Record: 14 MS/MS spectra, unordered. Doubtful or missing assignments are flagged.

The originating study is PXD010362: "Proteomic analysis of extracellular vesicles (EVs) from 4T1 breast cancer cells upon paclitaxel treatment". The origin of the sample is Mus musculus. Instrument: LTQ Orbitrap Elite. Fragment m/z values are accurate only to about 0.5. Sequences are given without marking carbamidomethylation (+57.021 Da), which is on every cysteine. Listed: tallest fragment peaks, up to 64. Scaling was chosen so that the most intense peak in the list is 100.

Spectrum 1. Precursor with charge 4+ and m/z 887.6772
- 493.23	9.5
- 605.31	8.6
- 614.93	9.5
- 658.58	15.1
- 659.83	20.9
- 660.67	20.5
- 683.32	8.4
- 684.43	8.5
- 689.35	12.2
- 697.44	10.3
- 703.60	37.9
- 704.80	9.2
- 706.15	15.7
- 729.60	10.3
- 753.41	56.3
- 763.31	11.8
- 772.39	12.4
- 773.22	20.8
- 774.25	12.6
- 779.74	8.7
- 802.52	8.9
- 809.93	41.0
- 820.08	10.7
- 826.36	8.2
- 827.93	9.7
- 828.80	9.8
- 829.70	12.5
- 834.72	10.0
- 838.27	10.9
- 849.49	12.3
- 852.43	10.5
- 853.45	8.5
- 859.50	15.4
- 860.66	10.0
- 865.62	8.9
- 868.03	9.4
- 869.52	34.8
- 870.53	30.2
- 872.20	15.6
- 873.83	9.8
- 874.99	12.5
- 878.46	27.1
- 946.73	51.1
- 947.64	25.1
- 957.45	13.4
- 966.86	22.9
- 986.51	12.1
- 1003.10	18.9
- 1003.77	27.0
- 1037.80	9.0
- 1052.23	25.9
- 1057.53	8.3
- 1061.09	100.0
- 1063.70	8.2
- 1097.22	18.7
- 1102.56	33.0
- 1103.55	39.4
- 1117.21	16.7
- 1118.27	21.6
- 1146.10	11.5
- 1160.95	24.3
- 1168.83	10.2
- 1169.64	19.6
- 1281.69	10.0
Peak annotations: no assignments
Proposed sequence: not identified

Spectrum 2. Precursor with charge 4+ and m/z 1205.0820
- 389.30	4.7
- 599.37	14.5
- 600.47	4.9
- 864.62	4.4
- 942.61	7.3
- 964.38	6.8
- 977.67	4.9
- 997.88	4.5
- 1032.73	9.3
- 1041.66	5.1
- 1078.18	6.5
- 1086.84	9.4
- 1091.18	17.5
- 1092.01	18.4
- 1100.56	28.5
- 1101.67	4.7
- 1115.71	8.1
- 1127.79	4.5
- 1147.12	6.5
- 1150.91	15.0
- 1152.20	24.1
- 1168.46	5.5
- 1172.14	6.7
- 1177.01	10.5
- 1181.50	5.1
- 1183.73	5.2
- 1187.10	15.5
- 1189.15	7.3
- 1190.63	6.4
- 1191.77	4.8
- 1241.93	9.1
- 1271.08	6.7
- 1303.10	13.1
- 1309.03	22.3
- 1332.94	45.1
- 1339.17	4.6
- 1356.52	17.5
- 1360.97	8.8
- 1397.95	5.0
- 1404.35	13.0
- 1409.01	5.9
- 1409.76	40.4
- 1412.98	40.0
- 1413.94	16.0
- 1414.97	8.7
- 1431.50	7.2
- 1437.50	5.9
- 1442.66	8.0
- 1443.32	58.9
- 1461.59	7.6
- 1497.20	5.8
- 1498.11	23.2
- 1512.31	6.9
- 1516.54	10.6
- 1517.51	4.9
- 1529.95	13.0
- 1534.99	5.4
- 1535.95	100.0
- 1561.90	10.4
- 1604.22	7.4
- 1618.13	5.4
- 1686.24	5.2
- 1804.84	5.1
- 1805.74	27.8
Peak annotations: no assignments
Proposed sequence: unassigned

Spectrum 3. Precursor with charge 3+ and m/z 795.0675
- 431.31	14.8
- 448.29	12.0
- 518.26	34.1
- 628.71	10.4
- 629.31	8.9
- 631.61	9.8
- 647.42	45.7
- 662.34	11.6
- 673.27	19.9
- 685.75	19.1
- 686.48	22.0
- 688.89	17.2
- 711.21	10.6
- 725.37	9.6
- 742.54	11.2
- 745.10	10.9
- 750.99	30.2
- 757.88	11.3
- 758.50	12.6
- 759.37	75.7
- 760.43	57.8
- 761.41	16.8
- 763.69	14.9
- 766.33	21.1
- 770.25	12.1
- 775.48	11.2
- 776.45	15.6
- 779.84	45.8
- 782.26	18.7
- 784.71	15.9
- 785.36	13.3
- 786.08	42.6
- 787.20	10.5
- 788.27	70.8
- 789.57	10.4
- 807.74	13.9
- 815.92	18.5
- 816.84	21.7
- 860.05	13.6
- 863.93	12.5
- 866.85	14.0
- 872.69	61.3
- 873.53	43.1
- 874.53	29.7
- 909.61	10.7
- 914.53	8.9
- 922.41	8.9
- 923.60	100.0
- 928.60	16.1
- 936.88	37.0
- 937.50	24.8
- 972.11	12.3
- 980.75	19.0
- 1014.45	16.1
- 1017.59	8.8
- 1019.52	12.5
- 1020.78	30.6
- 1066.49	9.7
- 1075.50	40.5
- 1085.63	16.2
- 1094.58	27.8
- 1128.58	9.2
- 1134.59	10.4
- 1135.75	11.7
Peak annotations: no assignments
Proposed sequence: unidentified

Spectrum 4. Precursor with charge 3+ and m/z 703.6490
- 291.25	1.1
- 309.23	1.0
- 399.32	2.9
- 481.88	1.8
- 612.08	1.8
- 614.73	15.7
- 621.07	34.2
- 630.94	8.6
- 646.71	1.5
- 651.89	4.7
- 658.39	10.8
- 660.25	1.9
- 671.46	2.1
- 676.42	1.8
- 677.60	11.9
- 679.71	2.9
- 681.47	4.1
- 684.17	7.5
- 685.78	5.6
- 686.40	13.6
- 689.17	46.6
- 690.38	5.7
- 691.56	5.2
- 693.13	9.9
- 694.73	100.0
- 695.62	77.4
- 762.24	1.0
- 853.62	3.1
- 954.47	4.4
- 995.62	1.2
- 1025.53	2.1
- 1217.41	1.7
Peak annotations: no assignments
Proposed sequence: unidentified

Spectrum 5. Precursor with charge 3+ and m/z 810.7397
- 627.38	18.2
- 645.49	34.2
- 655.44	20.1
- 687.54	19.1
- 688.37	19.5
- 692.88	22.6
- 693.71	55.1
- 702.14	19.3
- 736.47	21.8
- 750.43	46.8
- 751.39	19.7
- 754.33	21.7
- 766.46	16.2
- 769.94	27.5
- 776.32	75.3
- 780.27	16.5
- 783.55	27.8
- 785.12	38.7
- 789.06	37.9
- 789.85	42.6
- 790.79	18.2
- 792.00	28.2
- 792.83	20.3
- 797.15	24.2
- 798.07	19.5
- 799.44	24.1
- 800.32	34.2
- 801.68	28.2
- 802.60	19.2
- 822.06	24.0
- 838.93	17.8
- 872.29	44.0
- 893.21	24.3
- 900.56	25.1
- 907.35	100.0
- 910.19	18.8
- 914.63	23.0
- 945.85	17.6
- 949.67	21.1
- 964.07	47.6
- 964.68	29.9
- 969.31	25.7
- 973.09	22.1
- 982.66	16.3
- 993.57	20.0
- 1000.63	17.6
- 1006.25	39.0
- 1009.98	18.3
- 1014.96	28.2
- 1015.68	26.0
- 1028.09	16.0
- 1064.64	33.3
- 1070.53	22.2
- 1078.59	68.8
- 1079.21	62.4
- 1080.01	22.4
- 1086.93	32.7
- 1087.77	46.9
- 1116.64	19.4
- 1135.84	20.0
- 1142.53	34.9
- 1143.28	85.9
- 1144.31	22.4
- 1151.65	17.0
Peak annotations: no assignments
Proposed sequence: unassigned

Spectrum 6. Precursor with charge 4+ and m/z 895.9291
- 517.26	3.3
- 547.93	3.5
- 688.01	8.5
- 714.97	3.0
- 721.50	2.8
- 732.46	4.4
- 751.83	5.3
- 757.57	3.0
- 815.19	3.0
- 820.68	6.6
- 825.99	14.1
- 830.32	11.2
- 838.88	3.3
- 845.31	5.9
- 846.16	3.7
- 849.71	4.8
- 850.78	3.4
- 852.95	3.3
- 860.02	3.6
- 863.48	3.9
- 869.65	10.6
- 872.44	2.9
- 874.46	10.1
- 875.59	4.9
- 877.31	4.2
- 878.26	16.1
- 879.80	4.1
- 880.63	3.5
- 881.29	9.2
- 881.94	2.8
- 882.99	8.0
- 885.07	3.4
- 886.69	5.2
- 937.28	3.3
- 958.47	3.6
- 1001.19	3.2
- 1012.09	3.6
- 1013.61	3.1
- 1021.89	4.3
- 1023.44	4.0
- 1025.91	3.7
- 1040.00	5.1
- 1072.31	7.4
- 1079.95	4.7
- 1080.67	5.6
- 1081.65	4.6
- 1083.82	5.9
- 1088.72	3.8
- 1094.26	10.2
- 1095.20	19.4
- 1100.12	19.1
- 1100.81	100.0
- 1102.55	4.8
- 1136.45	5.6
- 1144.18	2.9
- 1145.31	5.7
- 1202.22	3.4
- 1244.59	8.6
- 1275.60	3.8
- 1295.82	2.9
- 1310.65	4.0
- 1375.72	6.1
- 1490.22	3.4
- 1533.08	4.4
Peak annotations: no assignments
Proposed sequence: no confident match

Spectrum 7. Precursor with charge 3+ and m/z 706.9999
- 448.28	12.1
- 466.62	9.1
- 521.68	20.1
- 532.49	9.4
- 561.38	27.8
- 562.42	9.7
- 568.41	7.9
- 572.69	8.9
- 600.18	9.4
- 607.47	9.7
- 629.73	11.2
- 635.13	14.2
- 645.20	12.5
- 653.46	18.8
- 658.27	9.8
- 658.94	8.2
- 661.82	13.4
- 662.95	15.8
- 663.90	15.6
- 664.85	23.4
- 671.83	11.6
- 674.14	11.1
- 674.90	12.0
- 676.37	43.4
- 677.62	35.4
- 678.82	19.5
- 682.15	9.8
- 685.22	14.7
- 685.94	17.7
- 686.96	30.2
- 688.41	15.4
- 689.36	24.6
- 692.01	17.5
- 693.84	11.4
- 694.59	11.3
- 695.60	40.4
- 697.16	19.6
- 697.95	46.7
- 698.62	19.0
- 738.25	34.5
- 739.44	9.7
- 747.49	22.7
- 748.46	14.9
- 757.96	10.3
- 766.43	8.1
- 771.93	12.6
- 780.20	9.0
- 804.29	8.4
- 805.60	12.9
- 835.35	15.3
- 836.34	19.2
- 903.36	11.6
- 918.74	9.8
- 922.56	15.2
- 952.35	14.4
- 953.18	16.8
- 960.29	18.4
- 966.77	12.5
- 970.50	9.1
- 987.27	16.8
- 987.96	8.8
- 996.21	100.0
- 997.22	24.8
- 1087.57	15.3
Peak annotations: no assignments
Proposed sequence: not identified

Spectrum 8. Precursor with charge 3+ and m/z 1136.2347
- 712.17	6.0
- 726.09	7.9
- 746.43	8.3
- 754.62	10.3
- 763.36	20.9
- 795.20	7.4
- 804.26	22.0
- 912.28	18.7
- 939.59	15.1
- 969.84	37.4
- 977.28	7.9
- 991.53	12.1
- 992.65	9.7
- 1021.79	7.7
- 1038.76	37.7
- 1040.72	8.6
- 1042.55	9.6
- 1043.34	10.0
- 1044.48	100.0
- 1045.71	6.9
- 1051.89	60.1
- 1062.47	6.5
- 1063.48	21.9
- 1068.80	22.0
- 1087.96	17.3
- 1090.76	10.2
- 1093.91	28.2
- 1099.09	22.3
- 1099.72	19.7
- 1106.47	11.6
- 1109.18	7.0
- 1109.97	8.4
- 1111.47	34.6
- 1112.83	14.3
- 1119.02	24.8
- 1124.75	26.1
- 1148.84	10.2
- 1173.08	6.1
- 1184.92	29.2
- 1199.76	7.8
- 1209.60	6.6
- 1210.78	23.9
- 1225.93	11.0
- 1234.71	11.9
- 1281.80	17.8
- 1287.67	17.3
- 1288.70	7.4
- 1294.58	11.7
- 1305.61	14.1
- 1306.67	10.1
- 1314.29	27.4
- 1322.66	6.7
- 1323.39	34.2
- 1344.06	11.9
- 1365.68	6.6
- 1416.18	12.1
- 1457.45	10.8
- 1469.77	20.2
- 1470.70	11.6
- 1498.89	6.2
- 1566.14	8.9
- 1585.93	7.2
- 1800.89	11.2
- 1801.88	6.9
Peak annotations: no assignments
Proposed sequence: no confident match

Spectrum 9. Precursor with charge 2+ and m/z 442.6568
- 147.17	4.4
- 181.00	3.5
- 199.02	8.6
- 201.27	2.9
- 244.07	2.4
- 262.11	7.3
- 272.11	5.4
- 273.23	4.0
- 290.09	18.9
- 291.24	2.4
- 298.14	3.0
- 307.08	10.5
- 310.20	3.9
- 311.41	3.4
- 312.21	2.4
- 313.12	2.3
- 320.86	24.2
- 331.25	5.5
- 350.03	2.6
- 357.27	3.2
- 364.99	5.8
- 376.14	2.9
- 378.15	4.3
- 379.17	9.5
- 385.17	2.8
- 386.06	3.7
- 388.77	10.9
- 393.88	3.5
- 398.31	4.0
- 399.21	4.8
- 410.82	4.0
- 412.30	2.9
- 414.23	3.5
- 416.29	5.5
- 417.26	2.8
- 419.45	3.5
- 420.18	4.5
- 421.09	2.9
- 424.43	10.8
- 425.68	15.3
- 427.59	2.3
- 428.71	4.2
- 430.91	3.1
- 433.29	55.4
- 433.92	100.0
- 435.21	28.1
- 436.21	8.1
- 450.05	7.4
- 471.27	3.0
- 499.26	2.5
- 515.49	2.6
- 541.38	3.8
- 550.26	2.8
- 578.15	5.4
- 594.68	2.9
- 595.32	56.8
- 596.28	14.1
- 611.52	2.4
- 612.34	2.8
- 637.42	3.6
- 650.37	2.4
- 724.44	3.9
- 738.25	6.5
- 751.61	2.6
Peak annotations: 147.17: y1, 307.08: y2, 378.15: y3, 435.21: y4, 595.32: y5, 290.09: b2, 450.05: b3, 578.15: b5, 738.25: b6, 272.11: b2-H2O, 262.11: a2, 433.92: parent-H2O++, 436.21: y4 13C, 596.28: y5 13C
Proposed sequence: CECGACK (confidence 99%)
Elemental formula: C31H53N11O13S3 | Theoretical neutral mass: 883.2986 Da | Bond coverage: 5 of 6 | Organism: Mus musculus | Residues whose order the peaks leave open: C1-E2

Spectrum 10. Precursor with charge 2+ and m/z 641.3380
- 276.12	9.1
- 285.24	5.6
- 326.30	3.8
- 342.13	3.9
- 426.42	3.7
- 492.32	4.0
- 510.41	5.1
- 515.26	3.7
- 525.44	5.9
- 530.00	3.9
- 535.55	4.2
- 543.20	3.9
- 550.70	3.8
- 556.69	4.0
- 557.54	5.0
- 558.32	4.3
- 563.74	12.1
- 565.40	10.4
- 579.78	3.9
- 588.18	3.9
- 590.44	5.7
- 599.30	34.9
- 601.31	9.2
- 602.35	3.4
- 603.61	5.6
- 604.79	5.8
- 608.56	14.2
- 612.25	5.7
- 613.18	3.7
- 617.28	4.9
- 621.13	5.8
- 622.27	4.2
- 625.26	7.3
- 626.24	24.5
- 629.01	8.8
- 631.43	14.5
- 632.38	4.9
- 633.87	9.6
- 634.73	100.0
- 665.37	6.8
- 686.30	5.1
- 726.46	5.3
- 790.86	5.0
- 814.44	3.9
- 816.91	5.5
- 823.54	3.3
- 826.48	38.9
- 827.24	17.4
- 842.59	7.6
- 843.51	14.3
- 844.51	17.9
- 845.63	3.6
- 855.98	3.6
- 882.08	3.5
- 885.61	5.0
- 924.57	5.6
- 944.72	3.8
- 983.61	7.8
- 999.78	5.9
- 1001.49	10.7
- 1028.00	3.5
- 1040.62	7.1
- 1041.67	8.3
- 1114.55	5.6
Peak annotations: no assignments
Proposed sequence: no peptide assigned

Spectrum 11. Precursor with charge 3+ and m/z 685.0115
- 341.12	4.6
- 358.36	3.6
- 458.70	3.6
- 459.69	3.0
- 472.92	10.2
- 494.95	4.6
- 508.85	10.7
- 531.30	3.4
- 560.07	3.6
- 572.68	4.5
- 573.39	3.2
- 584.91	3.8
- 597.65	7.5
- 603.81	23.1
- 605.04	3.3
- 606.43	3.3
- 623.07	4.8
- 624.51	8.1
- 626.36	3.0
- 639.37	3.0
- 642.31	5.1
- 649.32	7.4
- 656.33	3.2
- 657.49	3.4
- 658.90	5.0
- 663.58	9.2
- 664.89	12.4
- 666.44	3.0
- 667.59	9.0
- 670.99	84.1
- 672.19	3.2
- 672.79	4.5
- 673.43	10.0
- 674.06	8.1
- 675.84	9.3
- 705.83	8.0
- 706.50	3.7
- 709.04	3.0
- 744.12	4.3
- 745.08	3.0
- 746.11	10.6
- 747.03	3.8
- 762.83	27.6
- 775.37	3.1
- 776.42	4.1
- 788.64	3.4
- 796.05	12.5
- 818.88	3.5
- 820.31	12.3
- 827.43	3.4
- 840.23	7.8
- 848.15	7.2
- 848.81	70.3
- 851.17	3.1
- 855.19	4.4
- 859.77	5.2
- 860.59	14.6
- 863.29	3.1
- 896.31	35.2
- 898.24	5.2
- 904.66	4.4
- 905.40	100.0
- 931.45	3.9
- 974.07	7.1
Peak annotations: no assignments
Proposed sequence: unassigned

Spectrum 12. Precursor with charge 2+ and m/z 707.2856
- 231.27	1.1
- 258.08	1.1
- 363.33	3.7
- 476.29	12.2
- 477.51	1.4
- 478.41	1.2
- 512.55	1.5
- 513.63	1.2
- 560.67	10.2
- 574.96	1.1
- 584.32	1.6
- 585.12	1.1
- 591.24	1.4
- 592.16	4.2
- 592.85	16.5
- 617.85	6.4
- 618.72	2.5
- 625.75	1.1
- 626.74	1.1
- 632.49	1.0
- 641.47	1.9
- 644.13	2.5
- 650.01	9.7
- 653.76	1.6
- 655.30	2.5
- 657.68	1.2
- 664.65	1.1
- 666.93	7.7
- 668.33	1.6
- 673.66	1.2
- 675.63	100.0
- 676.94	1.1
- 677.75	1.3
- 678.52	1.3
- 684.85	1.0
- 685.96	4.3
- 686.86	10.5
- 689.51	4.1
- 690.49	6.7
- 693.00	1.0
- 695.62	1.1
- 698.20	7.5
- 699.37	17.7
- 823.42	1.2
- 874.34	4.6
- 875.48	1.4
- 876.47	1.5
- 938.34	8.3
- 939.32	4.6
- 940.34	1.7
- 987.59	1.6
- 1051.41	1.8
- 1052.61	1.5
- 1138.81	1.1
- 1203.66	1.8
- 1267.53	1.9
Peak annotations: 363.33: y3, 476.29: y4, 592.16: y9++, 650.01: y10++, 938.34: b7, 560.67: b9-H2O++, 698.20: parent-H2O++, 939.32: b7 13C
Proposed sequence: DDCERM[Oxidation]DISEK (confidence 99%)
Elemental formula: C53H88N16O25S2 | Theoretical neutral mass: 1412.5548 Da | Bond coverage: 4 of 10 | Organism: Mus musculus | Residues whose order the peaks leave open: C3-D7, S9-K11

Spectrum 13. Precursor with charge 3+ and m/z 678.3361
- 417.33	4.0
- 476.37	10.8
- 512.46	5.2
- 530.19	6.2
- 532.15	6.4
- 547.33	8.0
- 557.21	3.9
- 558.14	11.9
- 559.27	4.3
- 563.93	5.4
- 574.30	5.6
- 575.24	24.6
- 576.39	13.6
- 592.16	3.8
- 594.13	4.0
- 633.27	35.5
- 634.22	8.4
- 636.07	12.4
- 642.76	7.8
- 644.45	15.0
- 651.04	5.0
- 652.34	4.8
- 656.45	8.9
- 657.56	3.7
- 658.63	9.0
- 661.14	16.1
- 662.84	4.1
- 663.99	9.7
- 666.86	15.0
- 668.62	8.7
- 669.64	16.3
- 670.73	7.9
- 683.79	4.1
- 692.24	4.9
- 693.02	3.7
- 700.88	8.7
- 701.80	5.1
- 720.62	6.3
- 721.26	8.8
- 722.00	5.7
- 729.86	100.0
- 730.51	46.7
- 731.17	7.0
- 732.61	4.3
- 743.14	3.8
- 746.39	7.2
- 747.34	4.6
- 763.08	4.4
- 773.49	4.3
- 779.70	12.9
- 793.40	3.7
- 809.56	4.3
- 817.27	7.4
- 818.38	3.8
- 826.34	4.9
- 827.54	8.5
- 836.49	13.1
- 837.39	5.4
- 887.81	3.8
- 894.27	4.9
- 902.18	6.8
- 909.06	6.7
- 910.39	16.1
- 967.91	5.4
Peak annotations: no assignments
Proposed sequence: not identified

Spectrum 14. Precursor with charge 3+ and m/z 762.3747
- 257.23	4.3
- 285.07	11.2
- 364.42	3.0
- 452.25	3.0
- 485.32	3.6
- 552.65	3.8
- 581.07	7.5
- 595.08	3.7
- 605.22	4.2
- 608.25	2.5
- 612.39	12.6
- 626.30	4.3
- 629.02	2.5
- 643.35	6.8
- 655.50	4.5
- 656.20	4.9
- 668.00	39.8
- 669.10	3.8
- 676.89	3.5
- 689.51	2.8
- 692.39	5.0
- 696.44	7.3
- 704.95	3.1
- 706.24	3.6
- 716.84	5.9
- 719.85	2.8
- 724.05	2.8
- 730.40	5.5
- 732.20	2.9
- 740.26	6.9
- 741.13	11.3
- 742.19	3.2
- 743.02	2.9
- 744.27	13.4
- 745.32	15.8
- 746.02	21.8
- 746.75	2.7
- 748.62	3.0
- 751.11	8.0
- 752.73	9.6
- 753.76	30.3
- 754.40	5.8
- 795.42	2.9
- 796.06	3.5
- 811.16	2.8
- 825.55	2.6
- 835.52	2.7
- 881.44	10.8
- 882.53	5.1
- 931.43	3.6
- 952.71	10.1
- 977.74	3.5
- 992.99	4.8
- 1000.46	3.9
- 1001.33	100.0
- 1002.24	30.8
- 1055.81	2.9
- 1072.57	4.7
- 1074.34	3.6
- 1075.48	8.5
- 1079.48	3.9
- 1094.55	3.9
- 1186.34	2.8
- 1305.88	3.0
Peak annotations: no assignments
Proposed sequence: unknown